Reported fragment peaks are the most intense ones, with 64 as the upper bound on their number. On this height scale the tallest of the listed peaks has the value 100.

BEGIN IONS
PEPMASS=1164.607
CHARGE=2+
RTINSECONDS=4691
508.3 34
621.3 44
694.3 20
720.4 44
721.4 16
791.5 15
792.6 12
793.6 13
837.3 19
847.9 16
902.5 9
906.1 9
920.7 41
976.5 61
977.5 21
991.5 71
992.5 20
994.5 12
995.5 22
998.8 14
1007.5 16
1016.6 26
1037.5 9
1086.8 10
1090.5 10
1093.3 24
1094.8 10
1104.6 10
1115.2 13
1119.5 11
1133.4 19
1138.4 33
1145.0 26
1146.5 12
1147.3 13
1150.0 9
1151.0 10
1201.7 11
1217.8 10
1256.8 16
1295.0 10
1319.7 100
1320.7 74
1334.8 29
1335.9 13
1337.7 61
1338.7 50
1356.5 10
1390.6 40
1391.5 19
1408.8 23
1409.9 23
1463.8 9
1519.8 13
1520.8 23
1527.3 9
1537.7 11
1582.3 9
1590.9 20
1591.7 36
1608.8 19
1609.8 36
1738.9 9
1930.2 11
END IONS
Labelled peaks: 994.5 = y10 | 1337.7 = y13 | 1408.8 = y14 | 1537.7 = y15 | 1608.8 = y16 | 508.3 = b5 | 720.4 = b7 | 791.5 = b8 | 920.7 = b9 | 991.5 = b10 | 1334.8 = b13 | 976.5 = y10-18 | 1591.7 = y16-17 | 902.5 = b9-18 | 621.3 = b6 or y12^2 | 721.4 = b7+i | 992.5 = b10+i | 1335.9 = b13+i | 1338.7 = y13+i | 1409.9 = y14+i
Candidate sequences:
1. [Gln->pyro-Glu]-QSVPLLVAEAPFVGTGM[Oxidation]EGVTAR (90%)
Chemical formula: C103H166N26O33S
Theoretical neutral mass: 2327.1831 Da
Share of listed intensity explained: 43%
Cleavages seen: 6 of 22
Precursor neutral mass: 2327.199 Da
Order not shown by the fragments: Q1-L5, L6-V7, P11-V13, G14-R23

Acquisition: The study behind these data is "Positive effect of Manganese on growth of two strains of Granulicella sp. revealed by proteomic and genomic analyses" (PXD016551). The sample derives from Granulicella sp. The sample: strain: WH15; genome: CP042596; material: cells (cytosolic protein extract); time: day 4 of growth; medium: PSYL5 medium. Protease used: trypsin. Fragmentation was carried out by CID, with LTQ Orbitrap Velos as the instrument. Fragments were measured at unit resolution, so match them within 0.5 m/z.